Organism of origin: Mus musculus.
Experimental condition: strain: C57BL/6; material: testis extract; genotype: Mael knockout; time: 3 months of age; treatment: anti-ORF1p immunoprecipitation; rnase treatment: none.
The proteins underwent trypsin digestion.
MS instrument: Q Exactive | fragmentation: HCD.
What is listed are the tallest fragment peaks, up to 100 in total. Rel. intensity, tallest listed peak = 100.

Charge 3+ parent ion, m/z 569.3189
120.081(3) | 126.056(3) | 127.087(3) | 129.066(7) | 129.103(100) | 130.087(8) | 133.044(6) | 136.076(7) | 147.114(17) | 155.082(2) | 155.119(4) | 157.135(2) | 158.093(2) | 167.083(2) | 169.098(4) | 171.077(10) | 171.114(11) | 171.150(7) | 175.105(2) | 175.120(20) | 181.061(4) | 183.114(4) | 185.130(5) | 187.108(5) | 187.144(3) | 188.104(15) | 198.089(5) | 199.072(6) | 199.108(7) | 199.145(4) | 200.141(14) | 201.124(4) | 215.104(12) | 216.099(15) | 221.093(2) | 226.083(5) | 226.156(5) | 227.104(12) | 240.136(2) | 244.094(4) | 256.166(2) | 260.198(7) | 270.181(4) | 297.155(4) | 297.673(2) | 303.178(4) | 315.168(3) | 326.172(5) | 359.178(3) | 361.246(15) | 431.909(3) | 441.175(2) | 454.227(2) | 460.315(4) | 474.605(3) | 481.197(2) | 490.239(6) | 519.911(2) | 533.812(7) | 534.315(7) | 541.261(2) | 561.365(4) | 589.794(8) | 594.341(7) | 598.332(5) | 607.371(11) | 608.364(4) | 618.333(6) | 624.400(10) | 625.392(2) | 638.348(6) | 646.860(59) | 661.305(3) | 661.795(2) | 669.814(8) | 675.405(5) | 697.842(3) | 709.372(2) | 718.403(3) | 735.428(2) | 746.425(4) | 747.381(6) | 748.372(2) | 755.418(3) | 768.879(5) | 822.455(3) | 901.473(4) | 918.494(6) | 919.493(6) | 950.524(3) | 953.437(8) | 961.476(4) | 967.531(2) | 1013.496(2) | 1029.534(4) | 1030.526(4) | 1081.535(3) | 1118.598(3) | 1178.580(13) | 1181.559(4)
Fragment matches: 646.860 (y11++), 175.120 (y1), 215.104 (b2), 607.371 (y5-NH3), 624.400 (y5), 199.108 (b4-NH3++), 534.315 (y9++ isotope), 533.812 (y9++), 638.348 (y11-NH3++), 598.332 (y10++), 326.172 (int. PEV), 187.108 (a2), 746.425 (y13++), 822.455 (y7-NH3), 315.168 (int. DAK), 950.524 (y8-NH3), 541.261 (int. PEVQS), 735.428 (y6-NH3), 158.093 (y1-NH3)
First choice: VDAKPEVQSQPPRVR, probability 0.99
Formula: C73H124N24O23; Monoisotopic mass: 1704.9271 Da; Precursor mass error: +4.5 ppm; Matched intensity: 26%; Cleavages seen: 6 of 14; Protein: Ras GTPase-activating protein-binding protein 2 (G3bp2, P97379); Location: 278-292; Taxon: Mus musculus; Neutral mass: 1704.935 Da
Looks chimeric with: AVVVC[+57.0215]PKDEDYKQR [z=3] - 171.114 (b2), 270.181 (b3), 303.178 (y2), 594.341 (y4), 953.437 (y7), 1081.535 (y8), 1178.580 (y9)